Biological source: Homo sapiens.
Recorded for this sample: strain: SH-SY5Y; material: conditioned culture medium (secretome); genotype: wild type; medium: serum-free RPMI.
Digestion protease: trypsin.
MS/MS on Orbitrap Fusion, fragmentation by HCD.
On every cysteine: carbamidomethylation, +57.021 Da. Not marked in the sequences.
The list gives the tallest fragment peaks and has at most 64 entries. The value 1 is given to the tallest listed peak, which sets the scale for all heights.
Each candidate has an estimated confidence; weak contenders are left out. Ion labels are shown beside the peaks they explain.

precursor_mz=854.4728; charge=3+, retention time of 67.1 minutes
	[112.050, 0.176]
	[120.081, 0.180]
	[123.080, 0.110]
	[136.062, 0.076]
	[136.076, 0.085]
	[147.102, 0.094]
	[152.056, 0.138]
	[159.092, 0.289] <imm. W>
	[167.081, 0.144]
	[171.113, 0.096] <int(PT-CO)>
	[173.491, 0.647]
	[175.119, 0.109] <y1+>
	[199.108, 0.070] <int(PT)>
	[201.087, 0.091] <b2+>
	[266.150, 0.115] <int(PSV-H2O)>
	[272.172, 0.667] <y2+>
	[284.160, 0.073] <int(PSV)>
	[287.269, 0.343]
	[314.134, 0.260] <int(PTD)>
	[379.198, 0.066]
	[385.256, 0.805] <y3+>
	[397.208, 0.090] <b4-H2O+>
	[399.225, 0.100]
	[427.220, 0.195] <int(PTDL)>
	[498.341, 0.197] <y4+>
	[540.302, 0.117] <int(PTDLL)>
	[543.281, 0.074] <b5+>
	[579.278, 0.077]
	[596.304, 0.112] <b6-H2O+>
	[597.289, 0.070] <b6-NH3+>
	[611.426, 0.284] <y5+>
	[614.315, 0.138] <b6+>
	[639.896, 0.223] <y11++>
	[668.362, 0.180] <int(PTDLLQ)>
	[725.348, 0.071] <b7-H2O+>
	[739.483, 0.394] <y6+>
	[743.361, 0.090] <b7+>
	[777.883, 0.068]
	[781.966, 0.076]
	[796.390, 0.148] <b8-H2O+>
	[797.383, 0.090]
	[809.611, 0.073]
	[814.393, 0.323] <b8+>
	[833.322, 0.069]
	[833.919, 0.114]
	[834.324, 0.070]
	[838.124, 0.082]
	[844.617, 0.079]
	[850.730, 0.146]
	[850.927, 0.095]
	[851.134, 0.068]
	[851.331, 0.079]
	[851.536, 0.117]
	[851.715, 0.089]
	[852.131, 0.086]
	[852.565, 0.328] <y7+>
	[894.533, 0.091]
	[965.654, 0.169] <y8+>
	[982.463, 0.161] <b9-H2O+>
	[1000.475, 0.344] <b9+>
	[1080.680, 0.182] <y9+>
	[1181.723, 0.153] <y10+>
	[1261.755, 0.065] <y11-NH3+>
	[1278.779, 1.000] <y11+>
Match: EALTQAEAWPSVPTDLLQLLLPR
Probability: 0.99
Elemental formula: C117H189N29O35
Monoisotopic mass: 2560.3901 Da
Explained intensity: 67%
Backbone bonds with an ion: 17 of 22
Source protein: Galectin-3-binding protein (LGALS3BP, Q08380)
Protein's organism: Homo sapiens
Precursor neutral mass: 2560.397 Da
Termini: one end was not made by the enzyme